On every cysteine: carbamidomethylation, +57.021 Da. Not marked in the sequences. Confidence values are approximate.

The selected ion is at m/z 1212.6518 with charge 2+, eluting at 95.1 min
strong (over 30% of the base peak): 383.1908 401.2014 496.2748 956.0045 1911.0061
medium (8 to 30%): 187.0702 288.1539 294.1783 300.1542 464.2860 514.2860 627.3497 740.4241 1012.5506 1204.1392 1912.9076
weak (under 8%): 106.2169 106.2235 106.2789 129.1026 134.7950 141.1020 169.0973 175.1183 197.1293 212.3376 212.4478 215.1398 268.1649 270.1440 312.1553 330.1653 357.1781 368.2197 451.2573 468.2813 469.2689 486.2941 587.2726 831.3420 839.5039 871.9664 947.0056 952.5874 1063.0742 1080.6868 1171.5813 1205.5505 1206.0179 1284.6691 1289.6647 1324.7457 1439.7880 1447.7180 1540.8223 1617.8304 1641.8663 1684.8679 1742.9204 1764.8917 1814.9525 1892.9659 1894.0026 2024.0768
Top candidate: DALTLPATTTDEDKLVLYGLFK, 99%
Mods: none; Chemical formula: C111H178N24O36; Share of listed intensity explained: 80%; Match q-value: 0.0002; Precursor neutral mass: 2423.289 Da; Residues the ladder does not order: D1-A2, P6-A7, E12-D13, G19-L20, F21-K22
Identified fragments: y1-H2O 129.1026 | int. PA-CO 141.1020 | int. PA 169.0973 | b2 187.0702 | int. LT-H2O 197.1293 | int. LT 215.1398 | int. PAT 270.1440 | y2 294.1783 | b3 300.1542 | b4-H2O 383.1908 | b4 401.2014 | y4 464.2860 | a5 486.2941 | b5-H2O 496.2748 | b5 514.2860 | y5 627.3497 | y6 740.4241 | y7 839.5039 | y15²⁺ 871.9664 | y17-H2O²⁺ 947.0056 | y8 952.5874 | y17²⁺ 956.0045 | y18²⁺ 1012.5506 | y19²⁺ 1063.0742 | y9 1080.6868 | precursor-NH3²⁺ 1204.1392 | y11 1324.7457 | y12 1439.7880 | y13 1540.8223 | y14 1641.8663 | b16 1684.8679 | y15 1742.9204 | y17-NH3 1894.0026 | y17 1911.0061 | y18 2024.0768

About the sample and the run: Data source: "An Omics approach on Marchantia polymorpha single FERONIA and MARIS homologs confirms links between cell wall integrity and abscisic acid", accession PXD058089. Sample from Marchantia polymorpha. Experimental condition: run type: fraction series; material: thallus with rhizoids; pooled conditions: Tak-1, Tak-2, Mpfer-1, Mpmri-1; extract: strong cation exchange fractionation; fraction: SCX fraction 5. Enzyme used for proteolysis: trypsin. Acquisition details: instrument Q Exactive Plus, fragmentation HCD.